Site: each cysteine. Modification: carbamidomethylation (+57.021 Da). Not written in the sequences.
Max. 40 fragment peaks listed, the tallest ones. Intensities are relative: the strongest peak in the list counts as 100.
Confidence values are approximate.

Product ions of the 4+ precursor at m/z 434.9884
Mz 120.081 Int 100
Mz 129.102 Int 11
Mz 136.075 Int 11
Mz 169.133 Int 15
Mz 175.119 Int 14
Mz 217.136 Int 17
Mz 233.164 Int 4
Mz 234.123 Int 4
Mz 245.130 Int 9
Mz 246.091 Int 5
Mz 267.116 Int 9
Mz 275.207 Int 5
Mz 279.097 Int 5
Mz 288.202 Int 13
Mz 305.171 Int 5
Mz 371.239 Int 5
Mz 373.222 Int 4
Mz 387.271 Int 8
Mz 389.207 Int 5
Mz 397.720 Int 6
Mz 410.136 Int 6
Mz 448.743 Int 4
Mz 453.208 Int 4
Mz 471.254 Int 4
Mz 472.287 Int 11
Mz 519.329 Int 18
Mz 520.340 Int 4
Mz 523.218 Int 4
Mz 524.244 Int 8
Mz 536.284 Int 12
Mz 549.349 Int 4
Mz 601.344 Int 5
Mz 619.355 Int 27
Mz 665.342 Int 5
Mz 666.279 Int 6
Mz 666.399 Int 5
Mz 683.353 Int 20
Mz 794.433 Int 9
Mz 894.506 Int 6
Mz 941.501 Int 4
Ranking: {"KHAVLMNFLFTM[+15.9949]LR": "confident, 99%"}
Chemical formula: C80H129N21O18S2
Theoretical neutral mass: 1735.9266 Da
Precursor mass error: -1.2 ppm
Share of listed intensity explained: 64%
Backbone bonds with an ion: 7 of 13
Protein's organism: Homo sapiens
Peak annotations: 175.119 -> y1 +R, 288.202 -> y2 +L, 536.284 -> y4 +TM[+15.9949], 683.353 -> y5 +F, 549.349 -> b5, 794.433 -> b7 +MN, 397.720 -> b7++, 941.501 -> b8 +F, 471.254 -> b8++, 371.239 -> y3-CH4SO, 472.287 -> y4-CH4SO, 619.355 -> y5-CH4SO, 665.342 -> y5-H2O, 389.207 -> b7-NH3++, 217.136 -> internal LM-CO, 245.130 -> internal LM, 246.091 -> internal MN, 120.081 -> immonium F

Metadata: The specimen is from Homo sapiens. The spectra were recorded on Q Exactive.